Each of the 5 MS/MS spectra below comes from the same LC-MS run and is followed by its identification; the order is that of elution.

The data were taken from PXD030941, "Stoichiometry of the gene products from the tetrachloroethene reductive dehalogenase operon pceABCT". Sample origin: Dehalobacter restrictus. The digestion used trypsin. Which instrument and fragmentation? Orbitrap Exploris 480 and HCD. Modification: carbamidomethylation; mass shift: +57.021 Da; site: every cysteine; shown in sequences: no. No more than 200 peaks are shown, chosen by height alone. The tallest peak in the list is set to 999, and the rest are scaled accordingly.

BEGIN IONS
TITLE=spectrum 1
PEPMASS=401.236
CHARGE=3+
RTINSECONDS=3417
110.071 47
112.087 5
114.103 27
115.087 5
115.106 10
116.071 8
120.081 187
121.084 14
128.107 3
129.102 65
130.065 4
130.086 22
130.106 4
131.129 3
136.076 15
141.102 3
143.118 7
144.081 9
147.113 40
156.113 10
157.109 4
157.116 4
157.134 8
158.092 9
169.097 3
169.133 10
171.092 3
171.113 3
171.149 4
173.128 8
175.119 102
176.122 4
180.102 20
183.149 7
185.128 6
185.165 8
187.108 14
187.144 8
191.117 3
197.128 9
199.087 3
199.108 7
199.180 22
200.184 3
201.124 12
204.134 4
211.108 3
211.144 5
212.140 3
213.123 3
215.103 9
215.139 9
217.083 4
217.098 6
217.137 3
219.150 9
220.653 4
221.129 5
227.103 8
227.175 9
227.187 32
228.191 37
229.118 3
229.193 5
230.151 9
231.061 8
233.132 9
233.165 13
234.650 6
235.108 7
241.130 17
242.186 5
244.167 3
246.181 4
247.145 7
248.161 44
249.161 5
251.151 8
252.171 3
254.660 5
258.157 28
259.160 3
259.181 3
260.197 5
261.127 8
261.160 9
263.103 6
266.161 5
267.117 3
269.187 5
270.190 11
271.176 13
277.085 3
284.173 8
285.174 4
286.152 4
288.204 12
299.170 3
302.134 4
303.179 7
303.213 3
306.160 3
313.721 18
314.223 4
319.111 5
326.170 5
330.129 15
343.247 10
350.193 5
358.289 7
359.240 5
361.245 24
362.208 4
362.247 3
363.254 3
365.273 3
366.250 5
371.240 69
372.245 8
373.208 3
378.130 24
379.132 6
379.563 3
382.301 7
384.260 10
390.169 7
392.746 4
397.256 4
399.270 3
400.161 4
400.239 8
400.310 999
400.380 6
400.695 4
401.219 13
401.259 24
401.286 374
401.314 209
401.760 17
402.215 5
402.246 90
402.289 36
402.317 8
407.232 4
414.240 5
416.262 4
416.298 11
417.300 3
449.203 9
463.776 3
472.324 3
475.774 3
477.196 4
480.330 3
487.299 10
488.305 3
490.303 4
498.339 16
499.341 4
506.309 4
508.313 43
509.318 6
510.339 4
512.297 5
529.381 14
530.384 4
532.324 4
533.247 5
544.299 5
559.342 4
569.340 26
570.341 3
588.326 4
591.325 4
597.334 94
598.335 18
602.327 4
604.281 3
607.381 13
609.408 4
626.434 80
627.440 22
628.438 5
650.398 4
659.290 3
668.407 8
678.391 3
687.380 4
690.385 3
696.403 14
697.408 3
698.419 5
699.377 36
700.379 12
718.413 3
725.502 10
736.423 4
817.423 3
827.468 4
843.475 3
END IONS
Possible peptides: {"FDDVVPLIRK": "95%"}
PTMs: none; Matched intensity: 15%; Bond coverage: 8 of 9; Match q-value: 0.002; Precursor neutral mass: 1200.686 Da
Interpreted peaks: 112.087 is imm(R-NH3); 120.081 is imm(F); 121.084 is imm(F) 13C; 129.102 is y1-H2O; 130.086 is y1-NH3; 130.106 is y1-H2O 13C; 147.113 is y1; 235.108 is a2; 263.103 is b2; 303.213 is y2; 313.721 is y5++; 314.223 is y5++ 13C; 330.129 is internal DDV; 363.254 is y6++; 378.130 is b3; 379.132 is b3 13C; 399.270 is y3-NH3; 416.298 is y3; 417.300 is y3 13C; 449.203 is a4; 477.196 is b4; 480.330 is internal PLIR; 529.381 is y4; 530.384 is y4 13C; 609.408 is y5-NH3; 626.434 is y5; 627.440 is y5 13C; 628.438 is y5 13C2; 725.502 is y6

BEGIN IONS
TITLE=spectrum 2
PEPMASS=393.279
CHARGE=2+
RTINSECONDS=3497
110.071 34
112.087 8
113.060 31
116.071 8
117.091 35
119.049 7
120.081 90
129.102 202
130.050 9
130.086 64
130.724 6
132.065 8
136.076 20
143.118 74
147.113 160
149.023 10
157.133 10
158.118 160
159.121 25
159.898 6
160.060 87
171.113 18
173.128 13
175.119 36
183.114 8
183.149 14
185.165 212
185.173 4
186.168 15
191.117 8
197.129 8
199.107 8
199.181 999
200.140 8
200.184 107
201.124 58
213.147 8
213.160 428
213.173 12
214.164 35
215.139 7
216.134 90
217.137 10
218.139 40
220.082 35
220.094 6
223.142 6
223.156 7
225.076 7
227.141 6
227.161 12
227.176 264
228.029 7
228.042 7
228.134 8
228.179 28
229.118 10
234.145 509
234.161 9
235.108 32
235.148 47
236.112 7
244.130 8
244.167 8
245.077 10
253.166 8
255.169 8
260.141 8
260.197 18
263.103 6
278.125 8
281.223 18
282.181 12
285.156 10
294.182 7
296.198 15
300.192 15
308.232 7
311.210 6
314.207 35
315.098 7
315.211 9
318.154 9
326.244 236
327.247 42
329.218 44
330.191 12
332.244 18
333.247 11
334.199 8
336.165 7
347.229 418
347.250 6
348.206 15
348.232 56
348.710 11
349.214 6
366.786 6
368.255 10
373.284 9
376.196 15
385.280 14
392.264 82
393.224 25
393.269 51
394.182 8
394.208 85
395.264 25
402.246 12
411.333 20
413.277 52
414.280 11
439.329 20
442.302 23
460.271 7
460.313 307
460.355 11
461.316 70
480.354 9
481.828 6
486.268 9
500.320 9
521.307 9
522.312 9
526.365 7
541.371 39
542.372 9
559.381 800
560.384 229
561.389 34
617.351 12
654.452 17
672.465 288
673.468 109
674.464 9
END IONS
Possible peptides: {"IIVLLSK": "98%"}
PTMs: none; Matched intensity: 78%; Bond coverage: 6 of 6; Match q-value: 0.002; Precursor neutral mass: 784.543 Da
Interpreted peaks: 129.102 is y1-H2O; 130.086 is y1-NH3; 147.113 is y1; 173.128 is internal LS-CO; 183.114 is internal LS-H2O; 185.165 is internal IV-CO; 186.168 is internal IV-CO 13C; 199.181 is a2; 200.184 is a2 13C; 201.124 is internal LS; 213.160 is internal IV; 214.164 is internal IV 13C; 216.134 is y2-H2O; 217.137 is y2-H2O 13C; 227.176 is b2; 234.145 is y2; 235.148 is y2 13C; 296.198 is internal LLS-H2O; 308.232 is b3-H2O; 314.207 is internal LLS; 315.211 is internal LLS 13C; 326.244 is b3; 327.247 is b3 13C; 329.218 is y3-H2O; 347.229 is y3; 348.232 is y3 13C; 411.333 is a4; 413.277 is internal VLLS; 414.280 is internal VLLS 13C; 439.329 is b4; 442.302 is y4-H2O; 460.313 is y4; 461.316 is y4 13C; 541.371 is y5-H2O; 542.372 is y5-H2O 13C; 559.381 is y5; 560.384 is y5 13C; 561.389 is y5 13C2; 654.452 is y6-H2O; 672.465 is y6; 673.468 is y6 13C

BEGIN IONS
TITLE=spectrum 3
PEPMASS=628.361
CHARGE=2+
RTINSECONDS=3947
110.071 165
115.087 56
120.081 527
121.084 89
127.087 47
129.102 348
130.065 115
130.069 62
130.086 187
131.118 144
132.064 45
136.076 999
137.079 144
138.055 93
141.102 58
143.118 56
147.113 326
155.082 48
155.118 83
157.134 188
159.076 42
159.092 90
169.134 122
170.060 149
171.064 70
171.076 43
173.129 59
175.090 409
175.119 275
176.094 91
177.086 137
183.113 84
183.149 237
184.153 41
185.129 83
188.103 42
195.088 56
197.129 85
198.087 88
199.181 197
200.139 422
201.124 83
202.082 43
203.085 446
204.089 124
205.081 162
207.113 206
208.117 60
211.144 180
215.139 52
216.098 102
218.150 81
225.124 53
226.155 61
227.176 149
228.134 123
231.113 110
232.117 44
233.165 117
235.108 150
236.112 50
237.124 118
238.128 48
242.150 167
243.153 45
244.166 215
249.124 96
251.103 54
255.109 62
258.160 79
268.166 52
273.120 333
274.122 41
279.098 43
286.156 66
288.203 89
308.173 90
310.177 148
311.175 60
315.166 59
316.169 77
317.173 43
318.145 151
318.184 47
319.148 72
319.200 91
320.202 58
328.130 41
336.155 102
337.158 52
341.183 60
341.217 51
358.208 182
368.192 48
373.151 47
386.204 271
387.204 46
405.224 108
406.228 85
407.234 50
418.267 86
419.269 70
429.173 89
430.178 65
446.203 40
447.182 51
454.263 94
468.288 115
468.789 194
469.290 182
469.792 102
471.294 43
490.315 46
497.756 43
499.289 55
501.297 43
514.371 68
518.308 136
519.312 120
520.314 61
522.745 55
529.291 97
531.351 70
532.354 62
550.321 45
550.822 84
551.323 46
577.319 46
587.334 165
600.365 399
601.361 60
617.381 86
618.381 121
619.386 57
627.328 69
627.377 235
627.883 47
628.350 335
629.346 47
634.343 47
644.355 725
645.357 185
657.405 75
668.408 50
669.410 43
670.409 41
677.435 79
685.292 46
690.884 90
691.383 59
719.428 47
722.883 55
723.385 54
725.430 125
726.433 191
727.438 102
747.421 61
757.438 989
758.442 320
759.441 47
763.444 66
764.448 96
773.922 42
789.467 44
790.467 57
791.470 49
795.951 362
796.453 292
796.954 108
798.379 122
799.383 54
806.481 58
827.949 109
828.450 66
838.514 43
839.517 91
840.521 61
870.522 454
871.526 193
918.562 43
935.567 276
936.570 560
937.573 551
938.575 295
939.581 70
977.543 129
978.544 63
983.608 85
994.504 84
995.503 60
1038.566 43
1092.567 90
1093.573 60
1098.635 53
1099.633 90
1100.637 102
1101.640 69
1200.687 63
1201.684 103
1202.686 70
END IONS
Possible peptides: {"ASNLILGPMLAR": "85%"}
PTMs: none; Matched intensity: 18%; Bond coverage: 7 of 11; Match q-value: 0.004; Precursor neutral mass: 1254.707 Da
Interpreted peaks: 159.076 is b2; 175.119 is y1; 255.109 is b3-H2O; 273.120 is b3; 274.122 is b3 13C; 358.208 is a4; 368.192 is b4-H2O; 386.204 is b4; 387.204 is b4 13C; 471.294 is a5; 499.289 is b5; 587.334 is y5; 644.355 is y6; 645.357 is y6 13C; 757.438 is y7; 758.442 is y7 13C; 759.441 is y7 13C2; 870.522 is y8; 871.526 is y8 13C; 983.608 is y9

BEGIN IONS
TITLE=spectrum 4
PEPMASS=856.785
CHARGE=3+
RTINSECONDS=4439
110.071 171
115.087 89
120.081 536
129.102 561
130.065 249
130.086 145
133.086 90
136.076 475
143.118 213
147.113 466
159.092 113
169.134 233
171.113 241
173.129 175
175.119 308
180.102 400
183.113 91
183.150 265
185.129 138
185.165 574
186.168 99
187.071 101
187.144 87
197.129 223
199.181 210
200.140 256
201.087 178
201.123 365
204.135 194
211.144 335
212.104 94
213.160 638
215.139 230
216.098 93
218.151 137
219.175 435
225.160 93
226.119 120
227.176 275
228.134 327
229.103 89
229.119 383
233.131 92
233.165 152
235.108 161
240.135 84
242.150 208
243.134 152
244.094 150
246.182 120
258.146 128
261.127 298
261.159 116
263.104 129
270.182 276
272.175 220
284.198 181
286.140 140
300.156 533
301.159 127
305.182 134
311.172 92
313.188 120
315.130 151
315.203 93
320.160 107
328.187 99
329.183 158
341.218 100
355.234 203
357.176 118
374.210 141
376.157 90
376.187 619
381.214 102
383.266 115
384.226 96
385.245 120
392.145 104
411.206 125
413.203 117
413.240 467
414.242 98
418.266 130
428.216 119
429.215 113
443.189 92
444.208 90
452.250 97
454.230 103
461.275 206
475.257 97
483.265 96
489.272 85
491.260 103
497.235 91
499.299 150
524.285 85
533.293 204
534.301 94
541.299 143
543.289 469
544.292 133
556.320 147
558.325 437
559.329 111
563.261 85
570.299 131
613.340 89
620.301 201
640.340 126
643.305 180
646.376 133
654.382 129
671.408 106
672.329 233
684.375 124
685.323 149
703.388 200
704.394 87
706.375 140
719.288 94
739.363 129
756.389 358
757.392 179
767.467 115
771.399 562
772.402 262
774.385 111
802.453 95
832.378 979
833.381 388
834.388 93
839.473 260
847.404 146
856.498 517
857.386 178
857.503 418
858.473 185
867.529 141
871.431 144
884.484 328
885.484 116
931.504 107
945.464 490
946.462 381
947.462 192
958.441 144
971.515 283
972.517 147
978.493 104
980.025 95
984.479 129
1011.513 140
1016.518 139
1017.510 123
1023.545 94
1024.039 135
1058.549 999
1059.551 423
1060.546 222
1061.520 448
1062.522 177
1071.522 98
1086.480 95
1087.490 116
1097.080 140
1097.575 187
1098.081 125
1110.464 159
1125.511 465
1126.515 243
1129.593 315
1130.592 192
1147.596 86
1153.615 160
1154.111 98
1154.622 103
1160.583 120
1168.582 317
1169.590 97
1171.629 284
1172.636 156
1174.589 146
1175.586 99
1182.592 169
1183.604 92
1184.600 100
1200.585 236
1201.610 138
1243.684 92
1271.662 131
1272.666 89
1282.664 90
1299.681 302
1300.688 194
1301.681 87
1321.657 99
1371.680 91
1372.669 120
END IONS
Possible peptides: {"TVQDAQIPMISLAAASSIVEPAAER": "99%"}
PTMs: none; Matched intensity: 19%; Bond coverage: 16 of 24; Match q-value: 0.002; Precursor neutral mass: 2567.333 Da
Interpreted peaks: 173.129 is a2; 175.119 is y1; 183.113 is b2-H2O; 201.123 is b2; 311.172 is b3-H2O; 329.183 is b3; 444.208 is b4; 497.235 is b5-H2O; 543.289 is y5; 544.292 is y5 13C; 643.305 is b6; 672.329 is y6; 739.363 is b7-NH3; 756.389 is b7; 757.392 is b7 13C; 771.399 is y7; 772.402 is y7 13C; 884.484 is y8; 885.484 is y8 13C; 971.515 is y9; 972.517 is y9 13C; 984.479 is b9; 1058.549 is y10; 1059.551 is y10 13C; 1060.546 is y10 13C2; 1129.593 is y11; 1130.592 is y11 13C; 1184.600 is b11; 1271.662 is y13; 1272.666 is y13 13C

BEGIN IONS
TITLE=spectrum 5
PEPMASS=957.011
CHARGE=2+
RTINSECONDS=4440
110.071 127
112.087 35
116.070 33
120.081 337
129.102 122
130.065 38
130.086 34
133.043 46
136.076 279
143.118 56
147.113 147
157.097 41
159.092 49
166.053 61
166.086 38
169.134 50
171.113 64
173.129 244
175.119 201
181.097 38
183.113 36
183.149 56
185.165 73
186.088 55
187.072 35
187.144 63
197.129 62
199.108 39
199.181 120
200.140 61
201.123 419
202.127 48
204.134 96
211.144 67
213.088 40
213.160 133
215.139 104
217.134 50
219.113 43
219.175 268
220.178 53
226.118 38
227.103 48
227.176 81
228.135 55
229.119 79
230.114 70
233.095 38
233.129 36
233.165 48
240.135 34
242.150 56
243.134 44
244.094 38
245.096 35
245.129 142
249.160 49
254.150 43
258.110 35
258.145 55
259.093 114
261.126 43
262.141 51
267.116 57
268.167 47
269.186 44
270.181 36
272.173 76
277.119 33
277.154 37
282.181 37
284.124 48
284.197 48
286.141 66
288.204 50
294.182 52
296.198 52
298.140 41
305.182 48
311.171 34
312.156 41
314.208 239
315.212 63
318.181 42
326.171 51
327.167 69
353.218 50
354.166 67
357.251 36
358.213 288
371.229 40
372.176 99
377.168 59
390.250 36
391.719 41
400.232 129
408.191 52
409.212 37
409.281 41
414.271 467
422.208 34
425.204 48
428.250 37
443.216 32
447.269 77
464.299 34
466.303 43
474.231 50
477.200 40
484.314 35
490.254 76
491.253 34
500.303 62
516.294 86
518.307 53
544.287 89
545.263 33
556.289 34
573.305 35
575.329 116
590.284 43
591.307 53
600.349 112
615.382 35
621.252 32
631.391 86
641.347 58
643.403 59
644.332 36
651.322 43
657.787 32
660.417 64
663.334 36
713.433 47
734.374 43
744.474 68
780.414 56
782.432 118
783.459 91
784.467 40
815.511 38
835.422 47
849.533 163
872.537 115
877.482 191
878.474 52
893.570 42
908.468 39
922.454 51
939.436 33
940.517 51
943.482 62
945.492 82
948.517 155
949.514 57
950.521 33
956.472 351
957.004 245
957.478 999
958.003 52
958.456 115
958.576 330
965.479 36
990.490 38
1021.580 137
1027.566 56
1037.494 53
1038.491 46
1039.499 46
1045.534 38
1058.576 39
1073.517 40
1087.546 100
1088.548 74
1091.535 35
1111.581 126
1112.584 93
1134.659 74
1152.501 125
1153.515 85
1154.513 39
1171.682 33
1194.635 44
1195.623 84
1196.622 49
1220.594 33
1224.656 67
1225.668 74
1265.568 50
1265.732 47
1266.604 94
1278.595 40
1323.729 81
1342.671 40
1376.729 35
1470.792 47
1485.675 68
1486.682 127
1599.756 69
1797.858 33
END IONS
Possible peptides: {"EELAFVLYAPTQFVSAK": "95%"}
PTMs: none; Matched intensity: 21%; Bond coverage: 10 of 16; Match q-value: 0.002; Precursor neutral mass: 1912.007 Da
Interpreted peaks: 120.081 is imm(F); 129.102 is y1-H2O; 130.086 is y1-NH3; 136.076 is imm(Y); 147.113 is y1; 200.140 is y2-H2O; 201.123 is y2-NH3; 202.127 is y2-NH3 13C; 240.135 is internal VSA-H2O; 258.145 is internal VSA; 259.093 is b2; 305.182 is y3; 318.181 is internal AFV; 327.167 is internal PTQ; 354.166 is b3-H2O; 372.176 is b3; 425.204 is b4-H2O; 443.216 is b4; 556.289 is y10++; 573.305 is internal PTQFV; 590.284 is b5; 877.482 is y8; 948.517 is y9; 949.514 is y9 13C; 950.521 is y9 13C2; 957.004 is precursor++; 1111.581 is y10; 1112.584 is y10 13C; 1224.656 is y11; 1225.668 is y11 13C; 1323.729 is y12; 1470.792 is y13